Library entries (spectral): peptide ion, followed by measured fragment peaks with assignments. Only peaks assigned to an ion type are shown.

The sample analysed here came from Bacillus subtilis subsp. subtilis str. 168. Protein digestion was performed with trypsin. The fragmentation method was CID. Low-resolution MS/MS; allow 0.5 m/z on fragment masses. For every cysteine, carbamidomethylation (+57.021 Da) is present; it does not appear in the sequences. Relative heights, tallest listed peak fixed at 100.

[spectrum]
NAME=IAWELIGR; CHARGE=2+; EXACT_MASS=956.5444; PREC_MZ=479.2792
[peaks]
m/z 159.08 (I=7) "immonium W"
m/z 175.06 (I=37) "y1"
m/z 185.09 (I=33) "b2"
m/z 232.19 (I=15) "y2"
m/z 345.21 (I=29) "y3"
m/z 371.15 (I=8) "b3"
m/z 387.18 (I=82) "y6^2"
m/z 458.32 (I=32) "y4"
m/z 500.20 (I=11) "b4"
m/z 587.22 (I=45) "y5"
m/z 595.35 (I=11) "b5-18"
m/z 613.36 (I=17) "b5"
m/z 726.47 (I=20) "b6"
m/z 773.47 (I=100) "y6"
m/z 844.56 (I=14) "y7"
Estimated probability: 99%

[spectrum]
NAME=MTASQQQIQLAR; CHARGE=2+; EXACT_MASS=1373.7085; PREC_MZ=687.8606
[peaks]
m/z 246.20 (I=6) "y2"
m/z 286.20 (I=6) "b3-18"
m/z 359.17 (I=19) "y3"
m/z 391.21 (I=4) "b4"
m/z 487.31 (I=41) "y4"
m/z 501.28 (I=5) "b5-18"
m/z 519.32 (I=6) "b5"
m/z 536.31 (I=9) "y9^2"
m/z 600.43 (I=24) "y5"
m/z 622.30 (I=9) "y11^2"
m/z 647.36 (I=6) "b6"
m/z 678.78 (I=100) "prec-18^2"
m/z 728.58 (I=27) "y6"
m/z 757.47 (I=5) "b7-18"
m/z 775.43 (I=7) "b7"
m/z 856.54 (I=37) "y7"
m/z 870.54 (I=10) "b8-18"
m/z 888.55 (I=14) "b8"
m/z 984.62 (I=15) "y8"
m/z 998.44 (I=4) "b9-18"
m/z 1016.51 (I=9) "b9"
m/z 1071.69 (I=22) "y9"
m/z 1129.63 (I=8) "b10"
m/z 1142.80 (I=12) "y10"
m/z 1200.73 (I=9) "b11"
Estimated probability: 99%